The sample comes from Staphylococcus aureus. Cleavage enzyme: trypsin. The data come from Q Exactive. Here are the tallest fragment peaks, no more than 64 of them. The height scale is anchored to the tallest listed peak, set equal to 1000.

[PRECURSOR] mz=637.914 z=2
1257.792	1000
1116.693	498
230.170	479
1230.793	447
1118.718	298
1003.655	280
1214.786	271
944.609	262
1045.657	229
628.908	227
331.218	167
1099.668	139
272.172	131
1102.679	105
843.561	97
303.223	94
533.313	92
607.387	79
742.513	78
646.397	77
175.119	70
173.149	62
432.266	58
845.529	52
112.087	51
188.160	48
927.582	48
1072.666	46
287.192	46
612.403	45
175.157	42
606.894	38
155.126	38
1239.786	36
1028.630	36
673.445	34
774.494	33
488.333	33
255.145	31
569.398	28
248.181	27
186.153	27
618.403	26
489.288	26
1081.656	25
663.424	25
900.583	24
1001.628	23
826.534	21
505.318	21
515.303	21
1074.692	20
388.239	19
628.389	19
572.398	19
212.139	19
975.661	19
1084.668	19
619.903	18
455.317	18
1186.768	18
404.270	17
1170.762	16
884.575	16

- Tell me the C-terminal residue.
  Arginine (R)

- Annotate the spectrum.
  175.119 = y1 +R, 272.172 = y2 +P, 742.513 = y4 +IK[TMT6plex], 843.561 = y5 +T, 944.609 = y6 +T, 331.218 = b1 +[TMT6plex]-T, 432.266 = b2 +T, 533.313 = b3 +T, 646.397 = b4 +I, 1003.655 = b5 +K[TMT6plex], 255.145 = y2-NH3, 612.403 = y3-NH3, 826.534 = y5-NH3, 927.582 = y6-NH3, 515.303 = b3-H2O, 628.389 = b4-H2O, 303.223 = a1, 404.270 = a2, 505.318 = a3, 618.403 = a4, 975.661 = a5, 628.908 = p-H2O++, 572.398 = internal TIK[TMT6plex], 673.445 = internal TTIK[TMT6plex], 112.087 = imm. R-NH3, 230.170 = tag ion

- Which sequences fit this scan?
  * [TMT6plex]-TTTIK[TMT6plex]PR | 99%